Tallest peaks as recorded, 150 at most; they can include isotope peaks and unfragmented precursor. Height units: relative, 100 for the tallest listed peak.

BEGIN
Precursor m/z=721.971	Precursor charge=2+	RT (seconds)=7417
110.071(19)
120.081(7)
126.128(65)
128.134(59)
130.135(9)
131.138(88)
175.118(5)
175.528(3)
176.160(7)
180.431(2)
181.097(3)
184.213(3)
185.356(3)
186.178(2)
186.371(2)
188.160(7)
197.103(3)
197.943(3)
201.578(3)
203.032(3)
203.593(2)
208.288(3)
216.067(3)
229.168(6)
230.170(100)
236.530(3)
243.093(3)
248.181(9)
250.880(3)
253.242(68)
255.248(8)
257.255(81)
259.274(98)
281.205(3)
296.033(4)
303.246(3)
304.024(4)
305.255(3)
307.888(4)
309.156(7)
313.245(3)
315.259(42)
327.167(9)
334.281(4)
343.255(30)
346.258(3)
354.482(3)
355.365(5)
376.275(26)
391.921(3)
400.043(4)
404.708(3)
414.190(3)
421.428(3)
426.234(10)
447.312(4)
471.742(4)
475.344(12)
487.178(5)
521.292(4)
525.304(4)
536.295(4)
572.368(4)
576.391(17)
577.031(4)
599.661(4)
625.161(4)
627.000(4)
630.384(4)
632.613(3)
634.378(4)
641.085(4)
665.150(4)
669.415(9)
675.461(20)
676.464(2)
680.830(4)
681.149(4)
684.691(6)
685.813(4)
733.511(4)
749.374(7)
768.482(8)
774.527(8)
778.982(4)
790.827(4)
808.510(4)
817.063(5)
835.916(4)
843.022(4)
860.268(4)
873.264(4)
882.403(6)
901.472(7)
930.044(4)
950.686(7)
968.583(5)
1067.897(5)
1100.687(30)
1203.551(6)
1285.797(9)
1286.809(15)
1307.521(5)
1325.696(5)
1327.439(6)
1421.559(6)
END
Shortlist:
- [TMT6plex]-LPTQVVTVK[TMT6plex] (prob. 0.99)
Formula: C61[13C]8H121N13[15N]2O17 | Calculated mass: 1441.9274 Da | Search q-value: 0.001 | Measured neutral mass: 1441.927 Da
Assignments: 376.275: y1; 475.344: y2; 576.391: y3; 675.461: y4; 774.527: y5; 1100.687: y8; 343.255: b1; 669.415: b4; 768.482: b5; 315.259: a1; 309.156: int(PTQ-H2O); 327.167: int(PTQ); 426.234: int(PTQV); 525.304: int(PTQVV); 230.170: intact tag; 126.128: reporter ion; 128.134: reporter ion; 130.135: reporter ion; 131.138: reporter ion; 676.464: y4 iso1

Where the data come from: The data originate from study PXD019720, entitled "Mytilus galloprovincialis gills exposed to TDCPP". Taxonomy: Mytilus galloprovincialis. Experimental condition: run type: fraction series; material: gills; mixed conditions: control, solvent control (acetone) and TDCPP 10 µg/L at 7 and 28 days; extract: high pH reversed-phase peptide fraction; fraction: fraction 7. The protease here was trypsin. MS used: LTQ Orbitrap Elite.